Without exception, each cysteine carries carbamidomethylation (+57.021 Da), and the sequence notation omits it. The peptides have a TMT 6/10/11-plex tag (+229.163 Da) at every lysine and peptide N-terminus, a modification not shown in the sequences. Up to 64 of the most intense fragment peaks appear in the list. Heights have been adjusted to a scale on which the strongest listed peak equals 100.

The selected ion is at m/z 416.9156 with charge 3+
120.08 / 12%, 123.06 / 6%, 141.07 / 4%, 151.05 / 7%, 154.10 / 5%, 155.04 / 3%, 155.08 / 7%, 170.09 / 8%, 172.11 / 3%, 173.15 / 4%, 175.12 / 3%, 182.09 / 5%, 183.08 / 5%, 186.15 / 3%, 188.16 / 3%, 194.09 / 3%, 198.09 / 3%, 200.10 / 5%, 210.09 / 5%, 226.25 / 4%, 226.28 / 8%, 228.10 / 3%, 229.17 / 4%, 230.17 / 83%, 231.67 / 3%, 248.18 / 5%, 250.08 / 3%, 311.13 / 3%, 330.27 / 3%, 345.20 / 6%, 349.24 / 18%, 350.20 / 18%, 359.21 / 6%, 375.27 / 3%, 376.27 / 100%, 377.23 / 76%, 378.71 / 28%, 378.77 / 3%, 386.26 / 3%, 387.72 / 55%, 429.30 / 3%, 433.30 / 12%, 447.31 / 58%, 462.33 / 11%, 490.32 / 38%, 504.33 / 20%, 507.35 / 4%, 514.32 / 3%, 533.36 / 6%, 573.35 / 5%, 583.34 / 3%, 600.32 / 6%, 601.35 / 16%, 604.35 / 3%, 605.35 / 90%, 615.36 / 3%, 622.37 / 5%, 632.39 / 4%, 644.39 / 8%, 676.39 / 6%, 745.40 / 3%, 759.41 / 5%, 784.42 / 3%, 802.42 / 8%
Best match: FLDAS[-18.0106]GAK
ID confidence: 90%
Other candidates: none in contention
Modifications: dehydration on S5
Error: -2.4 ppm
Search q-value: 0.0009
Protein match: eIF5-mimic protein 2 (BZW1, Q7L1Q6)
Taxon: Homo sapiens
Residues the ladder does not order: none
Peak labels:
120.08 / 12% (immonium F), 123.06 / 6% (int AS[-18.0106]-H2O), 141.07 / 4% (int AS[-18.0106]), 151.05 / 7% (?), 154.10 / 5% (?), 155.04 / 3% (?), 155.08 / 7% (?), 170.09 / 8% (?), 172.11 / 3% (?), 173.15 / 4% (?), 175.12 / 3% (?), 182.09 / 5% (?), 183.08 / 5% (?), 186.15 / 3% (?), 188.16 / 3% (?), 194.09 / 3% (?), 198.09 / 3% (int AS[-18.0106]G), 200.10 / 5% (?), 210.09 / 5% (?), 226.25 / 4% (?), 226.28 / 8% (?), 228.10 / 3% (?), 229.17 / 4% (?), 230.17 / 83% (whole tag), 231.67 / 3% (?), 248.18 / 5% (?), 250.08 / 3% (?), 311.13 / 3% (?), 330.27 / 3% (?), 345.20 / 6% (?), 349.24 / 18% (a1), 350.20 / 18% (?), 359.21 / 6% (?), 375.27 / 3% (?), 376.27 / 100% (y1), 377.23 / 76% (b1), 378.71 / 28% (?), 378.77 / 3% (?), 386.26 / 3% (?), 387.72 / 55% (?), 429.30 / 3% (y2-H2O), 433.30 / 12% (?), 447.31 / 58% (y2), 462.33 / 11% (a2), 490.32 / 38% (b2), 504.33 / 20% (y3), 507.35 / 4% (?), 514.32 / 3% (?), 533.36 / 6% (?), 573.35 / 5% (y4), 583.34 / 3% (?), 600.32 / 6% (?), 601.35 / 16% (?), 604.35 / 3% (?), 605.35 / 90% (b3), 615.36 / 3% (?), 622.37 / 5% (?), 632.39 / 4% (?), 644.39 / 8% (y5), 676.39 / 6% (b4), 745.40 / 3% (b5), 759.41 / 5% (y6), 784.42 / 3% (b6-H2O), 802.42 / 8% (b6)

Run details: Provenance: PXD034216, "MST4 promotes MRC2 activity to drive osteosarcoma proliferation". The specimen is from Homo sapiens. Sample conditions: strain: SaOS-2; material: osteosarcoma cells; tmt mix: MST4 overexpression and empty vector control, three replicates each. Proteins were digested with trypsin. Spectra were acquired by HCD fragmentation; the instrument was Orbitrap Fusion.